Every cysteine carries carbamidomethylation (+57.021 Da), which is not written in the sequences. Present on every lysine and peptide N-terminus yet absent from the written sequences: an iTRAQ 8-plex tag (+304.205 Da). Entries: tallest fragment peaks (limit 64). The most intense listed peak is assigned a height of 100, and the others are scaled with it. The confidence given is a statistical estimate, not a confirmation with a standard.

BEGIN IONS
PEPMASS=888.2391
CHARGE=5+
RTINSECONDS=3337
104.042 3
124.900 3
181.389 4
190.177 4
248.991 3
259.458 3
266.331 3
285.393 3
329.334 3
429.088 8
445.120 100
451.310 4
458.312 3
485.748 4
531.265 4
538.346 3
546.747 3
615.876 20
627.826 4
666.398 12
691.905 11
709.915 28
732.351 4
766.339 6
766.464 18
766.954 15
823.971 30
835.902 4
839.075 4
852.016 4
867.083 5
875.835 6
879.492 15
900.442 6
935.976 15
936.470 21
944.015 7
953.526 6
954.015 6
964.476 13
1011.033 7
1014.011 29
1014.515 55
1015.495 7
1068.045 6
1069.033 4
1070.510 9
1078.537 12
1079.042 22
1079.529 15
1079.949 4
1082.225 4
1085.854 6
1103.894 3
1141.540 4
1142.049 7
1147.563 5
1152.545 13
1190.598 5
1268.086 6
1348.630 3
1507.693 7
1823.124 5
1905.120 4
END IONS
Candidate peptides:
#1 LEYCEALAM[+15.9949]LREAGVEM[+15.9949]DDEEDLSTPNEKLLGR: 90%
Error: -1.3 ppm; Matched intensity: 55%; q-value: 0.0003; Residues whose order the peaks leave open: L1-A6, L7-E12, D18-E21, P26-K29, L30-R33
Labelled peaks:
1014.515	b15++ 13C
823.971	y12++
1014.011	b15++
709.915	y10++
1079.042	b16++ 13C
936.470	b13++ 13C
615.876	y8++
766.464	y11++
1079.529	b16++ 13C2
766.954	y11++ 13C
935.976	b13++
879.492	y13-H2O++
964.476	b14++
1078.537	b16++
666.398	y9++
1070.510	b6+
1142.049	y17++ 13C
944.015	y14-H2O++
1068.045	y16++
900.442	b12++
1141.540	y17++
458.312	y4+

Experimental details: Taxonomy: Rattus rattus. Experimental condition: material: INS-1E insulinoma cells; strain: INS-1E. Proteins were subjected to digestion with trypsin. Fragmentation: HCD; instrument: LTQ Orbitrap Velos.